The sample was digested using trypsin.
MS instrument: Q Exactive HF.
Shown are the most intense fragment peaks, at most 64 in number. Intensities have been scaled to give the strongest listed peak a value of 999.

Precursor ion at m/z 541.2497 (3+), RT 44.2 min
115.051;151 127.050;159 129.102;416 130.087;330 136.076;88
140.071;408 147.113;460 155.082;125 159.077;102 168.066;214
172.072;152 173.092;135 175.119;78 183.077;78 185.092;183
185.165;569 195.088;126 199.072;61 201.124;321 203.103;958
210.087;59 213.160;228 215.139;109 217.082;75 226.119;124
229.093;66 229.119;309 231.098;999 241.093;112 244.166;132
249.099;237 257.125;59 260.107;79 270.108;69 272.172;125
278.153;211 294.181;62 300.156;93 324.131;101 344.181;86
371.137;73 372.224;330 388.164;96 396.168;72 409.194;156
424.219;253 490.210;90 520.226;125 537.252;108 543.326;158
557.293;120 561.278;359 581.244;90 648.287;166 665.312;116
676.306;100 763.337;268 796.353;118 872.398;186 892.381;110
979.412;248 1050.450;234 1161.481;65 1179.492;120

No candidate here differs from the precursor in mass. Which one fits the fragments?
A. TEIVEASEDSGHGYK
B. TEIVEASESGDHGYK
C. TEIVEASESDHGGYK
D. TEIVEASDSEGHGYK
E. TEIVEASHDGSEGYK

C

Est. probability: 0.99
Peak annotations: 147.113 is y1 +K | 424.219 is y4 +GGY | 561.278 is y5 +H | 676.306 is y6 +D | 763.337 is y7 +S | 892.381 is y8 +E | 979.412 is y9 +S | 490.210 is y9²⁺ | 1050.450 is y10 +A | 1179.492 is y11 +E | 231.098 is b2 +TE | 344.181 is b3 +I | 129.102 is y1-H2O | 130.087 is y1-NH3 | 1161.481 is y11-H2O | 581.244 is y11-H2O²⁺ | 203.103 is a2 | 300.156 is int. VEA | 136.076 is Imm-Y